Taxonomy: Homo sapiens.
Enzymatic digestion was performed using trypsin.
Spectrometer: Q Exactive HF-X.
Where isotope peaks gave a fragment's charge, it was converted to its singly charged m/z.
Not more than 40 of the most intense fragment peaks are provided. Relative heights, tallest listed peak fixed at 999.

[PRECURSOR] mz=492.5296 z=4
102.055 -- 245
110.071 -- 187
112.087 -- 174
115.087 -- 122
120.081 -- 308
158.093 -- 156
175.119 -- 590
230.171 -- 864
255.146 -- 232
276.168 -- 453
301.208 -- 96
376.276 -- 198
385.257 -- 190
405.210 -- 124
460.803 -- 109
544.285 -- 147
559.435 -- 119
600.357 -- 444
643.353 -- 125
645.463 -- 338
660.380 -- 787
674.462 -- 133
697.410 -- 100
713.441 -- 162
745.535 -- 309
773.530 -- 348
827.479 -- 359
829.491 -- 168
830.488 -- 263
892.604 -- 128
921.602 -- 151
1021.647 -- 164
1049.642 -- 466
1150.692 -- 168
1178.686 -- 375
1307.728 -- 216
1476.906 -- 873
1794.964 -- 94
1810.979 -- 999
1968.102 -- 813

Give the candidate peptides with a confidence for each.
1. [+229.1629]-K[+229.1629]SVFEEEVRETR (99%)

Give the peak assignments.
- 102.055: Imm-E
- 112.087: Imm-R-17
- 120.081: Imm-F
- 158.093: y_1-17
- 175.119: y_1
- 230.171: cleaved tag
- 276.168: y_2
- 405.210: y_3
- 460.803: b_4^2+
- 544.285: y_4-17
- 559.435: a_1
- 643.353: y_5-17
- 660.380: y_5
- 674.462: b_2
- 745.535: a_3
- 773.530: b_3
- 1021.647: a_5
- 1049.642: b_5
- 1150.692: a_6
- 1178.686: b_6
- 1307.728: b_7

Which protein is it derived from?
Lamin-B2 (LMNB2, Q03252), residues 223 to 234.

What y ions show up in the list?
y1, y2, y3 and y5.

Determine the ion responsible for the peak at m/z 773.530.
m/z 773.530 is assigned as b_3, that is, the first 3 residues (KSV), charge 1+.